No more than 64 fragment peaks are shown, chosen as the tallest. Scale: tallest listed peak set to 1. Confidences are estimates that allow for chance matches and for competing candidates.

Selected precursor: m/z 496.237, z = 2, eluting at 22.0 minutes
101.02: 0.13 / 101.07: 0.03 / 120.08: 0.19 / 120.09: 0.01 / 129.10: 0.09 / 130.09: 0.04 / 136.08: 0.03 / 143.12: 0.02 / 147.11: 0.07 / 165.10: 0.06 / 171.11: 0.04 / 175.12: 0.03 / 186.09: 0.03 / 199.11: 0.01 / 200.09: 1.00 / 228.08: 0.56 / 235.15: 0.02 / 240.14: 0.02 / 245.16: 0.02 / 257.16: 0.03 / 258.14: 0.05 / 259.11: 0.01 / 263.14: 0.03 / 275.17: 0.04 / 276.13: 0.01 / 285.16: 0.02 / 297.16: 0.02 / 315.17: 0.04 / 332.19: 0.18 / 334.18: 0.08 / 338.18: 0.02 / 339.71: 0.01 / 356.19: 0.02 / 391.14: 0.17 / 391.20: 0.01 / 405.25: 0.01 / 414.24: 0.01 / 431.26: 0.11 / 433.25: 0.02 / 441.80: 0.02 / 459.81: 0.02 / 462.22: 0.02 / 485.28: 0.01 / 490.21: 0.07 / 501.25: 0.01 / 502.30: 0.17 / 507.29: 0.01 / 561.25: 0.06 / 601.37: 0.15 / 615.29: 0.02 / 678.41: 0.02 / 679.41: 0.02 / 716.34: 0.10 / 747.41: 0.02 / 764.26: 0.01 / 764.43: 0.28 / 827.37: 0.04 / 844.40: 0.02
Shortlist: {"FQTNYYR": 0.90}
Calculated mass: 990.4559 Da; Explained intensity: 11%; Bond coverage: 6 of 6; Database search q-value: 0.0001; Protein: Uncharacterized protein YBR255C-A (YBR255C-A, Q3E776); Location: 82-88; Neutral mass: 990.459 Da; Order taken from the database: none
Ion assignments:
  175.12 y1
  338.18 y2
  501.25 y3
  615.29 y4
  716.34 y5
  844.40 y6
  276.13 b2
  827.37 y6-NH3
  259.11 b2-NH3
  101.07 Q immonium
  120.08 F immonium
  136.08 Y immonium

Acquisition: Sampled organism(s): Saccharomyces cerevisiae. The sample: material: mitochondria; genotype: wild type; method: Orbitrap Exploris 480, DDA positive mode. Proteins were digested with trypsin. The experiment used HCD for fragmentation.